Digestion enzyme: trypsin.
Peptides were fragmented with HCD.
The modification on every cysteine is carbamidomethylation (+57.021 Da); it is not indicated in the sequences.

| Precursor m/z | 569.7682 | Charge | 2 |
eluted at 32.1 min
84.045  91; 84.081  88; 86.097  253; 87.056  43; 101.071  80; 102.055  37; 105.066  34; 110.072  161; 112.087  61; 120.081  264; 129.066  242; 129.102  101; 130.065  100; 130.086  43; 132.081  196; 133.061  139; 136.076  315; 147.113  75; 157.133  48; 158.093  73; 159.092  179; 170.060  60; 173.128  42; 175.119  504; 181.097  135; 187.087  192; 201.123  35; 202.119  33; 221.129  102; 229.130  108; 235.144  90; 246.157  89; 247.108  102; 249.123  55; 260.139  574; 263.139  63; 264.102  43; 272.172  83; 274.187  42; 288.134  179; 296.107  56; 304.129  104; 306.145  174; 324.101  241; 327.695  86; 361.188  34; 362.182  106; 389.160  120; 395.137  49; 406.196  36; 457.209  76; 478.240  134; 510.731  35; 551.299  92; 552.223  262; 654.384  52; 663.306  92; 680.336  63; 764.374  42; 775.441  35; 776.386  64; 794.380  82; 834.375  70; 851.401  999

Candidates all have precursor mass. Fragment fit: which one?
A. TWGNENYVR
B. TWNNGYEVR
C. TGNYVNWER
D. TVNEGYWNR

Option A. A count of matched b and y ions gives 7 for A, 4 for B, 1 for C and 2 for D.

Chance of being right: 99%
Matched peaks: {"immonium E-18": 84.05, "immonium N": 87.06, "immonium E": 102.06, "immonium R-17": 112.09, "immonium Y": 136.08, "y1-17": 158.09, "immonium W": 159.09, "y1": 175.12, "a2": 260.14, "y2": 274.19, "b2": 288.13, "y8-17(2+)": 510.73, "y4": 551.30, "y5-17": 663.31, "y5": 680.34, "y6": 794.38, "y7-17": 834.38, "y7": 851.40}